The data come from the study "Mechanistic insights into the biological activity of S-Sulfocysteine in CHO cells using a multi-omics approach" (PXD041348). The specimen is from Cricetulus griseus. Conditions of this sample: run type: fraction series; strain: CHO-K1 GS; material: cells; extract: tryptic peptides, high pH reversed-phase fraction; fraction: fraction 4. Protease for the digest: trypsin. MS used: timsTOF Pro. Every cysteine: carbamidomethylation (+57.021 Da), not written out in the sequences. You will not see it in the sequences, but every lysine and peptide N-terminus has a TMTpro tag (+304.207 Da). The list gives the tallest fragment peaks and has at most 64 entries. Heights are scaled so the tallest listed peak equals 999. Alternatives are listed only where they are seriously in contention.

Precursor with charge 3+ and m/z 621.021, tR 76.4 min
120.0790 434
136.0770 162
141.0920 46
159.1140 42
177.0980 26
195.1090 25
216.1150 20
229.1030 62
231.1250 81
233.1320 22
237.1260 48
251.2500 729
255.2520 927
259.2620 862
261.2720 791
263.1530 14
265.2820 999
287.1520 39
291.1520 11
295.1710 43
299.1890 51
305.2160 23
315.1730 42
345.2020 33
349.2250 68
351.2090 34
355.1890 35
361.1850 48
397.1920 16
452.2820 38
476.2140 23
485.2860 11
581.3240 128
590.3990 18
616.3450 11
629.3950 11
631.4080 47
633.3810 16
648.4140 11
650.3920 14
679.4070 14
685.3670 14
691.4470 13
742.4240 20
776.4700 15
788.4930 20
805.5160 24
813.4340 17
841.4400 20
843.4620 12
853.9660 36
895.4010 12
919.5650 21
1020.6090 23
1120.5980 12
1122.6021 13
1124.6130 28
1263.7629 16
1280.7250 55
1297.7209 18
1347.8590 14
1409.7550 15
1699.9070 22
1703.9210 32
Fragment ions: y4 = 805.5160, y5 +N = 919.5650, y6 +T = 1020.6090, y8 +PY = 1280.7250, y9 +E = 1409.7550, b1 +F = 452.2820, b2 +E = 581.3240, b4 +PY = 841.4400, y2-17 = 590.3990, y3-17 = 691.4470, y4-17 = 788.4930, immonium F = 120.0790, immonium Y = 136.0770, tag ion = 305.2160
Top hit: FEPYTNPTKR
Confidence: confident
PTMs: only the fixed ones
Chemical formula: C73[13C]14H135N17[15N]4O23
Share of listed intensity explained: 15%
Cleavages seen: 5 of 9
Neutral mass: 1860.041 Da